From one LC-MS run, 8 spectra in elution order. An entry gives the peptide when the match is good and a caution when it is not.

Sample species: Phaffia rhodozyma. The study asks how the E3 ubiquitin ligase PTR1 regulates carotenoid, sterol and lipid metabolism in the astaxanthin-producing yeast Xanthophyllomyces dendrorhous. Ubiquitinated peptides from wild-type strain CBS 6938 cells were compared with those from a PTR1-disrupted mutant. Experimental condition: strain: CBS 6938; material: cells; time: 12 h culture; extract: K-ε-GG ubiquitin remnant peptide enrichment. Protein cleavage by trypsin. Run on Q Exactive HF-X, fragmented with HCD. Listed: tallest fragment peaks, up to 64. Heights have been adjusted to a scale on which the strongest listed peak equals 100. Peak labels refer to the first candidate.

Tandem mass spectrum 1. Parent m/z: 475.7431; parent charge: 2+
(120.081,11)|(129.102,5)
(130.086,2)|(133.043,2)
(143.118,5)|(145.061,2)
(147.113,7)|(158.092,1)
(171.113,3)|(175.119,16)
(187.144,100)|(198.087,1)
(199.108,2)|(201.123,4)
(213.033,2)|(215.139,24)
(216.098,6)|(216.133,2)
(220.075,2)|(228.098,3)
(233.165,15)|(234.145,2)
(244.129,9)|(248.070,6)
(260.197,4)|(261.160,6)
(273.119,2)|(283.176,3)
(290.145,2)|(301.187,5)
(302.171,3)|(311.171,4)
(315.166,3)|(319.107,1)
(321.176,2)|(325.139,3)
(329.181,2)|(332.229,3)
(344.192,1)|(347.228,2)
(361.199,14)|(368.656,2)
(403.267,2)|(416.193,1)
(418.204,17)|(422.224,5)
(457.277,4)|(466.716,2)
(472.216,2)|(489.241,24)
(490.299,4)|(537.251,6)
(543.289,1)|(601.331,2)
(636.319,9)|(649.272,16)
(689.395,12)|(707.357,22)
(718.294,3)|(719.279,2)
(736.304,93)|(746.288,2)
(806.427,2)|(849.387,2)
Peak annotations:
y1+ +K: 147.11
y2+ +S: 234.15
y3+ +S: 321.18
y4+ +T: 422.22
y5+ +D: 537.25
y6+ +V: 636.32
y7+ +A: 707.36
y8+ +V: 806.43
b2+ +SG: 145.06
b3+ +V: 244.13
b4+ +A: 315.17
y1-H2O+: 129.10
y1-NH3+: 130.09
a3+: 216.13
Best match: SGVAVDTSSK (confidence 90%)
Precursor error: +0.0 ppm; Species: Phaffia rhodozyma; Residues the ladder does not order: S1-G2
Another precursor seems to contribute: TLSC[Carbamidomethyl]AGADR (2+, m/z 475.72): y1+ 175.12, b2+ 215.14, y2+ 290.15, b3+ 302.17, y4+ 418.20, y5+ 489.24, y6+ 649.27, y7+ 736.30, y8+ 849.39

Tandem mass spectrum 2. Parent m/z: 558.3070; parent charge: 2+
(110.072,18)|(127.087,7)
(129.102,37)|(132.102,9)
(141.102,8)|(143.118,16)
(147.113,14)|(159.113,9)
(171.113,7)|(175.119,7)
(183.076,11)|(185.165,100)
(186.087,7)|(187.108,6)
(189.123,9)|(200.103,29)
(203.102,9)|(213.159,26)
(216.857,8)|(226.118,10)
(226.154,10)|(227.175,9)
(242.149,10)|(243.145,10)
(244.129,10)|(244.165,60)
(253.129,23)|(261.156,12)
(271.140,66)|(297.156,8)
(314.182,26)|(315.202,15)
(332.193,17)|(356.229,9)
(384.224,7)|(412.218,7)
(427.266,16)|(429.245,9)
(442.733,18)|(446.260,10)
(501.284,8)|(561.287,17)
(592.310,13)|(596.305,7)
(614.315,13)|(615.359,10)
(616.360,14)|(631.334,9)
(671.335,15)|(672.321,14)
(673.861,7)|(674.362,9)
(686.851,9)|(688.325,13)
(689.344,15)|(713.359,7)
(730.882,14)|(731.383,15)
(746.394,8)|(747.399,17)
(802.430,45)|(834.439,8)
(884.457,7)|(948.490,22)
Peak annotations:
y1+ +R: 175.12
y6+: 674.36
y7+ +G: 731.38
y8+ +A: 802.43
b2+ +K[GG]A: 314.18
b8+: 884.46
b8++: 442.73
b2-NH3+: 297.16
Best match: K[GG]AAGAGKWGR (confidence 90%)
Precursor error: -0.1 ppm; Species: Phaffia rhodozyma; Residues the ladder does not order: K1-A2, A5-W8

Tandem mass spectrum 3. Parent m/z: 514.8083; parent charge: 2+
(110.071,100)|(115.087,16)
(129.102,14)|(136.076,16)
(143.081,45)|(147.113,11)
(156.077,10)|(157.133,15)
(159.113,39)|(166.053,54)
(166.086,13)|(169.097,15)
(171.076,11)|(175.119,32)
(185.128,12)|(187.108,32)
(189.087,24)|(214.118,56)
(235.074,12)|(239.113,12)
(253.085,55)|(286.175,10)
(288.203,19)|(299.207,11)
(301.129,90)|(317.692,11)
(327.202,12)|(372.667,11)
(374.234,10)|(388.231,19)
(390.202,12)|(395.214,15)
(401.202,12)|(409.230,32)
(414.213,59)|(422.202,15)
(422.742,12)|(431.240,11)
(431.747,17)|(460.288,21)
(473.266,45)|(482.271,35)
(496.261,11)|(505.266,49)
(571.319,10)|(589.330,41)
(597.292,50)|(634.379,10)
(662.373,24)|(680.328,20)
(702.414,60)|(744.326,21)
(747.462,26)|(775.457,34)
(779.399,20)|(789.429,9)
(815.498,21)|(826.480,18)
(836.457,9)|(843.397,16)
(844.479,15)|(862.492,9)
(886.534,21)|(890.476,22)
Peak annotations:
y1+ +K: 147.11
y3+ +K[GG]A: 460.29
y4+ +E: 589.33
y5+ +L: 702.41
y6+ +L: 815.50
y7+ +A: 886.53
b2+ +AA: 143.08
b3+ +A: 214.12
b4+ +L: 327.20
y1-H2O+: 129.10
y4-H2O+: 571.32
a2+: 115.09
a4+: 299.21
Best match: AAALLEK[GG]AK (confidence 99%)
Precursor error: -0.5 ppm; Species: Phaffia rhodozyma; Residues the ladder does not order: K7-A8
Another precursor seems to contribute: SVVM[Oxidation]GMPHR (2+, m/z 515.25): y1+ 175.12, b2+ 187.11, b3+ 286.18, y3+ 409.23, y5+ 597.29, y6+ 744.33, y7+ 843.40

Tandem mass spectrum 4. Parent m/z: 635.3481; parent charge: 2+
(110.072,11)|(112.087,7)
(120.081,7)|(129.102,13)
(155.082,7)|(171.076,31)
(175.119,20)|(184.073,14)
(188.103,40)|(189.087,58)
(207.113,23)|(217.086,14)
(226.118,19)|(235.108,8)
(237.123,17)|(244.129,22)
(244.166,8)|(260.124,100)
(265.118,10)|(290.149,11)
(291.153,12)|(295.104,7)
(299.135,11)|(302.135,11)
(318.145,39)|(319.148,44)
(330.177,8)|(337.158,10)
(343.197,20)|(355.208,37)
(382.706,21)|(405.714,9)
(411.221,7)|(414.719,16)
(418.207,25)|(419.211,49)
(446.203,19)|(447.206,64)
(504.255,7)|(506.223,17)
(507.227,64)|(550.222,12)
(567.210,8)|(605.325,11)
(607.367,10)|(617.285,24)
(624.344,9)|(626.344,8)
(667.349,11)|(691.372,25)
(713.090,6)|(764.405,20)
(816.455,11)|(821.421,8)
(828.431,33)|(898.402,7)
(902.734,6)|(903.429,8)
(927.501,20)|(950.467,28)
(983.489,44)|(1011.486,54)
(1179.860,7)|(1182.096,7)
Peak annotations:
y1+ +R: 175.12
y7+: 691.37
y8+ +H: 828.43
y8++: 414.72
y9+ +V: 927.50
b3+ +GSV: 244.13
b4+ +V: 343.20
y8-H2O++: 405.71
b3-H2O+: 226.12
prec-H2O++: 626.34
Imm-H: 110.07
Imm-R-NH3: 112.09
Best match: GSVVVHTVSAGTR (confidence 90%)
Precursor error: -1.6 ppm; Species: Phaffia rhodozyma; Residues the ladder does not order: G1-V3, T7-T12

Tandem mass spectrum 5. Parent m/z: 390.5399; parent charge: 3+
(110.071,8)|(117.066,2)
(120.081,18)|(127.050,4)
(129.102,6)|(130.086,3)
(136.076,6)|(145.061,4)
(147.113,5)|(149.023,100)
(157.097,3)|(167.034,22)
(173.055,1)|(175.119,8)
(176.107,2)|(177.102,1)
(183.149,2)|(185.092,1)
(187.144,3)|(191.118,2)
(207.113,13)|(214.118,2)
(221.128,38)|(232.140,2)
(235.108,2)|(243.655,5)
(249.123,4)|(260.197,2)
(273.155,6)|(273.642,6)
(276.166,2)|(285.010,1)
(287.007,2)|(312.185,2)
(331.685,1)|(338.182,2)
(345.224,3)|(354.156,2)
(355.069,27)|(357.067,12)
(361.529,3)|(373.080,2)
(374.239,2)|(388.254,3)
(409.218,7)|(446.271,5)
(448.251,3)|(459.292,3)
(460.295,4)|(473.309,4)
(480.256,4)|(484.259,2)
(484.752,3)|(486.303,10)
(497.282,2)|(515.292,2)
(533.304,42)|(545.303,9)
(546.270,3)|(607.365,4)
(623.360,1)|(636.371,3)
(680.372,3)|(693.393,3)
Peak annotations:
y1+ +R: 175.12
y2+ +T: 276.17
y4+ +PI: 486.30
y4++: 243.66
y5+ +H: 623.36
y5++: 312.19
y9+++: 361.53
b2+ +SP: 185.09
y8-H2O++: 484.26
y8-NH3++: 484.75
a2+: 157.10
Imm-H: 110.07
Imm-F: 120.08
Best match: SPQSFHPITR (confidence 90%)
Precursor error: -0.9 ppm; Species: Phaffia rhodozyma; Residues the ladder does not order: Q3-F5, P7-I8

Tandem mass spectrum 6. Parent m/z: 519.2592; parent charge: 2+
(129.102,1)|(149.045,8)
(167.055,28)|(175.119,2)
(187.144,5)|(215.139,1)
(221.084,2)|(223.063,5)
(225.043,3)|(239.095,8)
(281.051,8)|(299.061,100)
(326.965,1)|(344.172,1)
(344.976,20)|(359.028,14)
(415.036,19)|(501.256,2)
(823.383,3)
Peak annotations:
y7+: 823.38
b2+ +TI: 215.14
y1-H2O+: 129.10
a2+: 187.14
Best match: TISPSFEEK (confidence 60%) / other (confidence 40%)

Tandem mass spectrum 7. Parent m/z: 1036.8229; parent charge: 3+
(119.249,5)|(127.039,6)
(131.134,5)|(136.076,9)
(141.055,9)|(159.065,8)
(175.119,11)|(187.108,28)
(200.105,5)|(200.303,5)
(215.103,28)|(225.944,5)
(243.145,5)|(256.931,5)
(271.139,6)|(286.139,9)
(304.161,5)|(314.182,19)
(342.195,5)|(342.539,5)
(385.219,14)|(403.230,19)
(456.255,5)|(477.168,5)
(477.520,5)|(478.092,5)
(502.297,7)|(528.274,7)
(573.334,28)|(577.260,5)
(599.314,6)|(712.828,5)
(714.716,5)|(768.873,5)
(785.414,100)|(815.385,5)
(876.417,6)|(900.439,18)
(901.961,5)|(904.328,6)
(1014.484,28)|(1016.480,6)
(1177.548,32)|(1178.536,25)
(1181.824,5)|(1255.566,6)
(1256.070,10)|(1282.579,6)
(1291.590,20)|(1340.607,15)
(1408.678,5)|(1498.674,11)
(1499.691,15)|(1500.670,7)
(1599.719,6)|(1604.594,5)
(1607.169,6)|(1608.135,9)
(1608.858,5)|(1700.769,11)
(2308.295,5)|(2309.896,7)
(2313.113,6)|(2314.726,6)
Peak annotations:
y1+ +R: 175.12
y2+ +E: 304.16
y3+ +V: 403.23
y4+ +V: 502.30
y5+ +A: 573.33
y7+ +PD: 785.41
y8+ +D: 900.44
y9+ +N: 1014.48
y10+ +Y: 1177.55
y11+ +Y: 1340.61
y13+ +GT: 1498.67
y14+ +T: 1599.72
y15+ +T: 1700.77
y23++: 1255.57
b2+ +DV: 215.10
b3+ +A: 286.14
b4+ +K[GG]: 528.27
b5+ +A: 599.31
b13+: 1408.68
y3-H2O+: 385.22
y24-NH3++: 1282.58
b12-H2O+: 1291.59
b17-NH3++: 876.42
a2+: 187.11
AQ internal: 200.11
AAQ internal: 271.14
AK[GG] internal: 314.18
AK[GG]AA internal: 456.26
Imm-Y: 136.08
y23++ iso1: 1256.07
Best match: DVAK[GG]AAQDAHTSVTTGTYYNDPDAVVER (confidence 99%)
Precursor error: +1.2 ppm; Species: Phaffia rhodozyma; Residues the ladder does not order: D1-V2, A6-V13, G16-T17, P22-D23

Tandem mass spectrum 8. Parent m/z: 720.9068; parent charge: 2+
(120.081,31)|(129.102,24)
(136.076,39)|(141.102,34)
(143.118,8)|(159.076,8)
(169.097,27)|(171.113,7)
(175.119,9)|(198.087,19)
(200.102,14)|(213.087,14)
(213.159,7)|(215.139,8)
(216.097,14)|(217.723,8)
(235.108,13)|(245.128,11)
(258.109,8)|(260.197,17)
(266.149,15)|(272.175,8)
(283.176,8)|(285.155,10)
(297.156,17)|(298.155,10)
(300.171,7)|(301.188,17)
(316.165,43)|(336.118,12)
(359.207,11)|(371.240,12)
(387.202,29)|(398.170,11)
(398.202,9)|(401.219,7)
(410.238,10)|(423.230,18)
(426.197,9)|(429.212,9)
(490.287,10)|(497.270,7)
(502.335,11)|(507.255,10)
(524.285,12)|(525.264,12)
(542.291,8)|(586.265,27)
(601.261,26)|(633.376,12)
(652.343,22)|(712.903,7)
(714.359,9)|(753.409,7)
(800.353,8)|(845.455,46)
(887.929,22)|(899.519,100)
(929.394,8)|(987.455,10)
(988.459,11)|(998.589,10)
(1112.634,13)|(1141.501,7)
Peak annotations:
y4+: 490.29
y8+: 899.52
y9+ +V: 998.59
y10+ +N: 1112.63
b2+ +GT: 159.08
b3+ +G: 216.10
b6+ +LNV: 542.29
y1-H2O+: 129.10
b3-H2O+: 198.09
b5-NH3+: 426.20
b6-H2O+: 524.29
b6-NH3+: 525.26
GLN internal: 285.16
PAQ internal: 297.16
PAQI internal: 410.24
Best match: GTGLNVPAQITLEK (confidence 90%)
Precursor error: +0.5 ppm; Species: Phaffia rhodozyma; Residues the ladder does not order: G1-T2, P7-I10, T11-K14